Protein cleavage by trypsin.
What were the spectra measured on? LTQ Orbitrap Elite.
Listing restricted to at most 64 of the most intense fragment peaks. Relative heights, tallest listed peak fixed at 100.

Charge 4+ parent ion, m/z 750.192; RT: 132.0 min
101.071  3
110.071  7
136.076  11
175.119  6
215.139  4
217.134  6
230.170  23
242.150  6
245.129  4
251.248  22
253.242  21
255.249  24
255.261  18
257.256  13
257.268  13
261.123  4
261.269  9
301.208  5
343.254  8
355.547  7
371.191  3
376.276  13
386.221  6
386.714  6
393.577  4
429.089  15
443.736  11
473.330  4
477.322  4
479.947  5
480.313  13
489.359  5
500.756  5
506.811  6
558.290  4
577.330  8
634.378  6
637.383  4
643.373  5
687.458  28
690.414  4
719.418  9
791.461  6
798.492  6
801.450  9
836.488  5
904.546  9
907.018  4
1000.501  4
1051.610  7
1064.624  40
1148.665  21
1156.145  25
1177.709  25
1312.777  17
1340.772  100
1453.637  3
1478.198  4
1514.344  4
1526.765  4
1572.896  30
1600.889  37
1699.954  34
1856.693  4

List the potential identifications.
(+229.16)-AGPHK(+229.16)DIYPYVIQELQPTLK(+229.16)
Reliability: 0.99

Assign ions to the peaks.
  1340.772 b(8)
  1064.624 b(6)
  1600.889 b(10)
  1699.954 b(11)
  1572.896 a(10)
  687.458 y(4)
  1177.709 b(7)
  1156.145 b(16)^2+
  230.170 whole tag
  1312.777 a(8)
  376.276 y(1)
  136.076 imm Y
  719.418 b(9)^2+
  355.547 b(6)^3+
  110.071 imm H
  798.492 y(5)-17
  242.150 int(IQ)
  479.947 b(9)^3+
  489.359 y(2)
  301.208 b(1)
  907.018 b(12)^2+
  261.123 int(YP)
  215.139 int(TL)
  101.071 imm Q
  371.191 int(IQE)
Apparently also in the isolation window: (+229.16)-IHYENNTPFLTITSITR, 3+, precursor 750.41. Ions: y(1) 175.119, b(2) 480.313, y(5) 577.330, b(3) 643.373, y(6) 690.414, y(7) 791.461, y(8) 904.546, b(6) 1000.501, y(9) 1051.610, y(10) 1148.665